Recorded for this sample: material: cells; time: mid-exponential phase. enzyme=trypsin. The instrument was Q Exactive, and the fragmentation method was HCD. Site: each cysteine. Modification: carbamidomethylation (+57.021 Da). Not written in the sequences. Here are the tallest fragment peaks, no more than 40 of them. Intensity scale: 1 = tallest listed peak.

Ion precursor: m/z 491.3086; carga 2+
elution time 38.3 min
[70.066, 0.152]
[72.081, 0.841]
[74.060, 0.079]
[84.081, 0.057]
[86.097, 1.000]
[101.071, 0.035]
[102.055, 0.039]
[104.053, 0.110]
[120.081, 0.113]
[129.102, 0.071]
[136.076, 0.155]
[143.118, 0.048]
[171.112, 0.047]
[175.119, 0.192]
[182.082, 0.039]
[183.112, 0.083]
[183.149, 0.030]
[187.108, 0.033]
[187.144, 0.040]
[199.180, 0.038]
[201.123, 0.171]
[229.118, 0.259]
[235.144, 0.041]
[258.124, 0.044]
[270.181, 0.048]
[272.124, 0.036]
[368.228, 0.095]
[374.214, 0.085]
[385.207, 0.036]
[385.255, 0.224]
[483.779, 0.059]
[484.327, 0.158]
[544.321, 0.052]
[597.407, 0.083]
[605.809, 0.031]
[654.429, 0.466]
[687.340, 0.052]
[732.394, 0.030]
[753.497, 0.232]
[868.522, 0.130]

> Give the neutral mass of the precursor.
That works out to 980.603 Da: (m/z − 1.00728) × 2.

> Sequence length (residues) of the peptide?
9 residues.

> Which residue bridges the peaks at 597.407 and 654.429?
Observed difference: 57.022. Matching residue: glycine (G). Residue mass: 57.021.

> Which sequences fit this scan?
LDVGLVPIR
Estimated confidence: 99%
Other candidates: -

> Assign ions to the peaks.
imm L/I (86.097), imm V (72.081), y6 (654.429), b2 (229.118), y7 (753.497), y3 (385.255), y1 (175.119), a2 (201.123), y4 (484.327), imm P (70.066), y8 (868.522), y3-NH3 (368.228), y5 (597.407), internal VGL (270.181), internal GL-CO (143.118), internal GL (171.112), internal DVG (272.124), b4 (385.207)

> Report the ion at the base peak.
m/z 86.097 corresponds to imm L/I, i.e. the immonium ion of leucine or isoleucine.

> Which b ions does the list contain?
b2 and b4.

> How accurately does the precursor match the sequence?
Error +0.8 ppm vs. calculated m/z 491.3082.